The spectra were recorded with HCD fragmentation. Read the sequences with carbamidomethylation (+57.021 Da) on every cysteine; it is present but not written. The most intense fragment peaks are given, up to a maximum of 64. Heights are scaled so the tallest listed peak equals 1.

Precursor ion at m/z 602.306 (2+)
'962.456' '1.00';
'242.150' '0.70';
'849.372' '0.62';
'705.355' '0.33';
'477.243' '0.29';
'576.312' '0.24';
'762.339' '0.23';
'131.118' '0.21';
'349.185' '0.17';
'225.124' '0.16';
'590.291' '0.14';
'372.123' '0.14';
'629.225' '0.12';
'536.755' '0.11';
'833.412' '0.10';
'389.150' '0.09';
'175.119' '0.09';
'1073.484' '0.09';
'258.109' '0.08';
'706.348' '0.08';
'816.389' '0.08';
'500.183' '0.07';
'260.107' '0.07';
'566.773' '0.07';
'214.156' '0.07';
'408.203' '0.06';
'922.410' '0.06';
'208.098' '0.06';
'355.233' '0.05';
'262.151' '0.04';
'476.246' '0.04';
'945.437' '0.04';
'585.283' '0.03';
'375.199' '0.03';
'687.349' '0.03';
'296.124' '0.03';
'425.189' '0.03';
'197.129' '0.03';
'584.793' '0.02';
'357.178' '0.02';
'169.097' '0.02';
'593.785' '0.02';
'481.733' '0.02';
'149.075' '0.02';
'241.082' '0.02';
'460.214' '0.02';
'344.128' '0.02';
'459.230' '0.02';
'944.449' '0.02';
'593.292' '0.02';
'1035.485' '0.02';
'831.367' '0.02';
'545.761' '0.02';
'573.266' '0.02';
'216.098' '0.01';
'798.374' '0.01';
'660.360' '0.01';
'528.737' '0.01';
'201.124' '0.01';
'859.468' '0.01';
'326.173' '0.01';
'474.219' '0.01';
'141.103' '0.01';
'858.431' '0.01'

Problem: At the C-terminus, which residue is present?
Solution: The residue is arginine (R).

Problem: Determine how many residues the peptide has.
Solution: Residues: 11.

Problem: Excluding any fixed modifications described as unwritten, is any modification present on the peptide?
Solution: No reportable modification.

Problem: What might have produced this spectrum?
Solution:
* LQLSGDNTAER, 0.99

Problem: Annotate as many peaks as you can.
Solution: {"962.456": "y9", "242.150": "b2", "849.372": "y8", "762.339": "y7", "225.124": "b2-NH3", "590.291": "y5", "536.755": "y10-H2O 2+", "175.119": "y1", "1073.484": "y10-NH3", "214.156": "a2", "355.233": "b3", "476.246": "y4", "945.437": "y9-NH3", "375.199": "y3", "425.189": "y8 2+", "593.785": "prec-NH3 2+", "481.733": "y9 2+", "944.449": "y9-H2O", "593.292": "prec-H2O 2+", "831.367": "y8-H2O", "545.761": "y10 2+", "573.266": "y5-NH3", "216.098": "NT internal", "201.124": "LS internal"}

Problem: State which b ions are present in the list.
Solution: b2 and b3.